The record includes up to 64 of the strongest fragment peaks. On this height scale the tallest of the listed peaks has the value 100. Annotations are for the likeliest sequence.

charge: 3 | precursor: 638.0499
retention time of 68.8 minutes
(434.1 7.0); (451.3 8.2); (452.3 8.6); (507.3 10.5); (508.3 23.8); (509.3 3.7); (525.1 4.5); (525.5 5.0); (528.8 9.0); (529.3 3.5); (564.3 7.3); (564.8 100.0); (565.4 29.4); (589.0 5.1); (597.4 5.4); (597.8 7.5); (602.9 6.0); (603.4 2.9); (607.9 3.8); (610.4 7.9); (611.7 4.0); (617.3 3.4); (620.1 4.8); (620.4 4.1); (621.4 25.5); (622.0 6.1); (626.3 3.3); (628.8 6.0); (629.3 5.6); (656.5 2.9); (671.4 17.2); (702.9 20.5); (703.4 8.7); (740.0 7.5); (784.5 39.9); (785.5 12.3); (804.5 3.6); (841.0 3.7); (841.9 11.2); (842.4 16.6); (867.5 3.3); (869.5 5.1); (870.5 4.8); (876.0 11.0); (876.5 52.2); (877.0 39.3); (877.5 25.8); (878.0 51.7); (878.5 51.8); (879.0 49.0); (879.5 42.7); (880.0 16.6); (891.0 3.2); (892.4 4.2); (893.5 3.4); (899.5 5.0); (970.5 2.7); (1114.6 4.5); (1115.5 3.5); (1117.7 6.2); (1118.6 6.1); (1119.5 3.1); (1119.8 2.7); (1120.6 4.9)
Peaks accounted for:
- 451.3: y1
- 508.3: y2
- 671.4: y3
- 784.5: y4
- 899.5: y5
- 740.0: y7++
- 507.3: b3++
- 564.8: b4++
- 621.4: b5++
- 702.9: b6++
- 509.3: y2 M+1
- 785.5: y4 M+1
Sequence: [TMTpro]-EK[TMTpro]FDLYGK[TMTpro] (confident)
Modified residues: a TMTpro tag on the N-terminus, a TMTpro tag on K2 and a TMTpro tag on K8
Molecular formula: C71[13C]21H145N13[15N]6O23
Monoisotopic mass: 1911.1287 Da
Matched intensity: 32%
Bond coverage: 6 of 7
Source protein: ABC transport protein BldKB (KY5_5222c, A0A291QEL2)
Organism: Streptomyces formicae
Precursor neutral mass: 1911.128 Da

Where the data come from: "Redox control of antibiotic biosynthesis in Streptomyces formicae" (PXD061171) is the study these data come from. Sample organism: Streptomyces formicae. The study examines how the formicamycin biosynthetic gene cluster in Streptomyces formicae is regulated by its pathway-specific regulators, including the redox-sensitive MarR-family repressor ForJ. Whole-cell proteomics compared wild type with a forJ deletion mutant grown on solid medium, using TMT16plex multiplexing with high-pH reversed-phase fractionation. Conditions of this sample: material: whole-cell biomass; medium: SFM agar; time: 5 days growth. For digestion, trypsin was used. The instrument was Orbitrap Eclipse, and the fragmentation method was CID. The fragment scans are low resolution (about ±0.5 m/z).